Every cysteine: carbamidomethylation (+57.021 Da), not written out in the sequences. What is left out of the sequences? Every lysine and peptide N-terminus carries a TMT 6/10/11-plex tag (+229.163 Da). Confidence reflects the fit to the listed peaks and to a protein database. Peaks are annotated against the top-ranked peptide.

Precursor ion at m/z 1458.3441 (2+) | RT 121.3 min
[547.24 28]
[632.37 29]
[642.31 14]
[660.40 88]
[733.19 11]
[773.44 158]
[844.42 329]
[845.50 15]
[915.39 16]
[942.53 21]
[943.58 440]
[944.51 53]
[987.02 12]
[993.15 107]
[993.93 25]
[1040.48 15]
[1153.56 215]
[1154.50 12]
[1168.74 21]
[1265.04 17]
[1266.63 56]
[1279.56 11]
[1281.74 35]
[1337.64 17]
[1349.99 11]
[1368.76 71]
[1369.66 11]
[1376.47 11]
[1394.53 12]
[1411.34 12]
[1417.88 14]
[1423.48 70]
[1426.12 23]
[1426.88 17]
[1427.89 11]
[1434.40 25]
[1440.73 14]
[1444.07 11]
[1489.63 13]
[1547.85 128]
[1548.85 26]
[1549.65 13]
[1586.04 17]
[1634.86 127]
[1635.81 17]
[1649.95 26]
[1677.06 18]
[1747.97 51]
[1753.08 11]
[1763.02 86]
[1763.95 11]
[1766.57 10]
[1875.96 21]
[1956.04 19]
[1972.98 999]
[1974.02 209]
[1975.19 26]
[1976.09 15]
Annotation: 547.24 b3, 632.37 a4, 660.40 b4, 773.44 b5, 844.42 b6, 845.50 b6 iso1, 942.53 y12, 943.58 b7, 944.51 b7 iso1, 1153.56 y14, 1154.50 y14 iso1, 1168.74 b10, 1266.63 y15, 1281.74 b11, 1368.76 b12, 1369.66 b12 iso1, 1547.85 y18, 1548.85 y18 iso1, 1634.86 y19, 1635.81 y19 iso1, 1649.95 b15, 1747.97 y20, 1763.02 b16, 1763.95 b16 iso1, 1875.96 y22, 1972.98 y23
Best match: ETSLLAVPGALSPLAIPNAAAAAAAAAAGR (90%)
Elemental formula: C126[13C]4H220N35[15N]O39
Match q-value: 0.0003
Protein match: Polypyrimidine tract-binding protein 2 (PTBP2, Q9UKA9)
Position in protein: 297-326
Species: Homo sapiens

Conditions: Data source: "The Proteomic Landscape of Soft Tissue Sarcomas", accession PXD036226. This one is from Homo sapiens. Recorded for this sample: material: formalin-fixed paraffin-embedded tumour tissue; clinical group: soft tissue sarcoma; mixed: 10 sarcoma patient samples plus pooled reference; fraction: high-pH fraction 04. Peptides were produced with trypsin as the protease. Recorded with CID fragmentation (instrument: Orbitrap Fusion Lumos). Expect fragment mass errors of up to 0.5 m/z.